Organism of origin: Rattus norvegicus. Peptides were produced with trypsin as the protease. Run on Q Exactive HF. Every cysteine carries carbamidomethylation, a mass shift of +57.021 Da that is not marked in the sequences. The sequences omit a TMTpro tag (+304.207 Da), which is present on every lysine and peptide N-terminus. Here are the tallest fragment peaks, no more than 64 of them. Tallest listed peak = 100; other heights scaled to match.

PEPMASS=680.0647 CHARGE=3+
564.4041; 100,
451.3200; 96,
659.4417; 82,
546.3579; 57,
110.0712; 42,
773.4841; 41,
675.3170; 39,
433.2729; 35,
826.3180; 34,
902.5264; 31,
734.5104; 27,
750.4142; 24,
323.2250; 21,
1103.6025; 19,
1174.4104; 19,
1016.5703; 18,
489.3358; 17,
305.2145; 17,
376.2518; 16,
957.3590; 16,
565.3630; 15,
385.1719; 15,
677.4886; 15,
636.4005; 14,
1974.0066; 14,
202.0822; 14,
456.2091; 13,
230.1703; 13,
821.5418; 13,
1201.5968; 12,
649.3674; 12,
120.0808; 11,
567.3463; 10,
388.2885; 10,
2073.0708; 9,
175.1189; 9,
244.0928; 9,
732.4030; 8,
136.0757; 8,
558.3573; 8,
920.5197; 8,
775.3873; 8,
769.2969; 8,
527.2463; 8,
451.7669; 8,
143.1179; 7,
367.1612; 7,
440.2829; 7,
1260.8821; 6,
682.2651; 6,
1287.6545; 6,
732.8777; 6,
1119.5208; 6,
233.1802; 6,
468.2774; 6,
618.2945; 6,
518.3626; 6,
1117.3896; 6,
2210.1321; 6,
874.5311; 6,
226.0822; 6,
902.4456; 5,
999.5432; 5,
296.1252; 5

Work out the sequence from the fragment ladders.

The 3+ precursor at m/z 680.0647 corresponds to a neutral mass of 2037.172 Da.

The y series is read from the C-terminus and starts from water plus a proton (19.018):
y1 451.3200: +432.3022 = K(+304.21)
y2 564.4041: +113.0841 = L/I
y3 677.4886: +113.0845 = L/I
y4 734.5104: +57.0218 = G
y5 821.5418: +87.0314 = S
What remains between the final y ion and the whole peptide (MH+)? 1216.64 = an unassigned stretch

In the b series, reading runs from the N-terminus and begins at a proton (1.007):
b1 433.2729: +432.2656 = Q with the terminal +304.21
b2 546.3579: +113.0850 = L/I
b3 659.4417: +113.0838 = L/I
b4 773.4841: +114.0424 = N
b5 902.5264: +129.0423 = E
b6 1016.5703: +114.0439 = N
b7 1103.6025: +87.0322 = S

From b 1103.6025, y 821.5418 and the neutral mass: 114.04 = N

Sequence matched: QLLNENSNSGIIK (theoretical mass 2037.172 Da). These steps cannot tell L from I.

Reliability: confident
Explained peaks: internal NS (202.0822), internal NE-H2O (226.0822), internal NE (244.0928), cleaved tag (305.2145), b1 (433.2729), y1 (451.3200), a2 (518.3626), b2 (546.3579), y2 (564.4041), b3 (659.4417), y3 (677.4886), y4 (734.5104), b4 (773.4841), y5 (821.5418), a5 (874.5311), b5 (902.5264), b6-NH3 (999.5432), b6 (1016.5703), b7 (1103.6025), b9-NH3 (1287.6545)